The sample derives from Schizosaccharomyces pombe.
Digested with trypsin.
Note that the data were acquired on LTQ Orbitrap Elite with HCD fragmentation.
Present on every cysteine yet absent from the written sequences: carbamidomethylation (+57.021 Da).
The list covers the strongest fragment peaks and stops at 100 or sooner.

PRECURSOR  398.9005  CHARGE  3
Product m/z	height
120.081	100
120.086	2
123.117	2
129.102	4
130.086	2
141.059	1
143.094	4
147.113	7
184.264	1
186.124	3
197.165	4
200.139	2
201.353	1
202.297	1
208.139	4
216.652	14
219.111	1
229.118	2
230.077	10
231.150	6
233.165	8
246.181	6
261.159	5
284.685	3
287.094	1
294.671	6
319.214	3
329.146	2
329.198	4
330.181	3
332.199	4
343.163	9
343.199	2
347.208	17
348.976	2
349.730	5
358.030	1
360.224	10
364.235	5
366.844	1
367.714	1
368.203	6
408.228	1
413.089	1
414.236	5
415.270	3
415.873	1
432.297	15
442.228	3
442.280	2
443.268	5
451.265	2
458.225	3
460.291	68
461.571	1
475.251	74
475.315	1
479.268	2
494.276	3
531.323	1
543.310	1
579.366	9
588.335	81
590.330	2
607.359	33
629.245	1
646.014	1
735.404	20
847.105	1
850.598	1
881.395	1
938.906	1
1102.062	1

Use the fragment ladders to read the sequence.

At charge 3+, a precursor m/z of 398.9005 gives a neutral mass of 1193.680 Da.

y series read C-terminus first; origin at water plus a proton (19.018):
y1 147.113: +128.095 = K
y2 246.181: +99.068 = V
y3 360.224: +114.043 = N
y4 475.251: +115.027 = D
y5 588.335: +113.084 = L/I
y6 735.404: +147.069 = F
Last y ion to whole peptide (MH+): 459.28 = an unread stretch

Reading from the N-terminal end, the b series starts at a proton (1.007):
b2 200.139: +199.132 = a gap consistent with A + K
b3 347.208: +147.069 = F
b4 460.291: +113.083 = L/I
b5 607.359: +147.068 = F

These steps get as far as [199.132]FLFLDNVK, leaving the gaps open. I and L are not distinguished.

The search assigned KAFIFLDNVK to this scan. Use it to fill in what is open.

199.132: KA, 199.132 by calculation
Total: 1193.681 Da calculated, 1193.680 Da from the precursor.

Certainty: 99%
Labelled peaks: {"imm(F)": 120.081, "y5": 588.335, "y4": 475.251, "b4": 460.291, "b5": 607.359, "y6": 735.404, "b3": 347.208, "a4": 432.297, "int DN": 230.077, "y3": 360.224, "a5": 579.366, "int LDN": 343.163, "int FI-CO": 233.165, "y1": 147.113, "y2": 246.181, "y5++": 294.671, "y6++": 368.203, "b4-NH3": 443.268, "int FI": 261.159, "int AFI": 332.199, "y1-H2O": 129.102, "b3-H2O": 329.198, "y4-NH3": 458.225, "a3": 319.214, "int LDNV": 442.228, "b3-NH3": 330.181, "b2": 200.139, "y1-NH3": 130.086, "int DNV": 329.146, "b4-H2O": 442.280, "int LD": 229.118, "b5-NH3": 590.330, "int AFIF": 479.268, "y3-NH3": 343.199, "int FIF": 408.228, "int AF": 219.111}